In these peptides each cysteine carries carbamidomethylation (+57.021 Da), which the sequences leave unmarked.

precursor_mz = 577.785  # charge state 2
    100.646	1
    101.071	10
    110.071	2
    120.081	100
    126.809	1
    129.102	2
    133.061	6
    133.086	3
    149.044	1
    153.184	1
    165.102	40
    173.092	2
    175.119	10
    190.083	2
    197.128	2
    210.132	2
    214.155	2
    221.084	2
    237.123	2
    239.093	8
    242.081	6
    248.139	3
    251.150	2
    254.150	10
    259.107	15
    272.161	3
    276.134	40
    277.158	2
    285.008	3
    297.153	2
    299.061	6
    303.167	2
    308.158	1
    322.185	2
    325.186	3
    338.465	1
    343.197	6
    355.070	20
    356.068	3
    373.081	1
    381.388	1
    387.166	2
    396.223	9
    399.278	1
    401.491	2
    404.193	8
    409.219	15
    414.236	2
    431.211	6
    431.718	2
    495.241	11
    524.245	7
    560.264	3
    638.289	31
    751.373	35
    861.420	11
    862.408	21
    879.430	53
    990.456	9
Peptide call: FQQINDSFR (0.99)
Mods: none | Theoretical neutral mass: 1153.5516 Da | Taxon: Homo sapiens | Precursor neutral mass: 1153.555 Da | Order not shown by the fragments: F1-Q2
Matched peaks: {"immonium F": 120.08, "y7": 879.43, "b2": 276.13, "y6": 751.37, "y5": 638.29, "y7-NH3": 862.41, "b2-NH3": 259.11, "y3": 409.22, "y7-H2O": 861.42, "y8-H2O 2+": 495.24, "immonium Q": 101.07, "y1": 175.12, "y8-NH3": 990.46, "b3": 404.19, "y4": 524.25, "y7-H2O 2+": 431.21, "a2": 248.14, "y2": 322.19, "b3-NH3": 387.17}

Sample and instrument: Organism of origin: Homo sapiens. Fragmentation: HCD.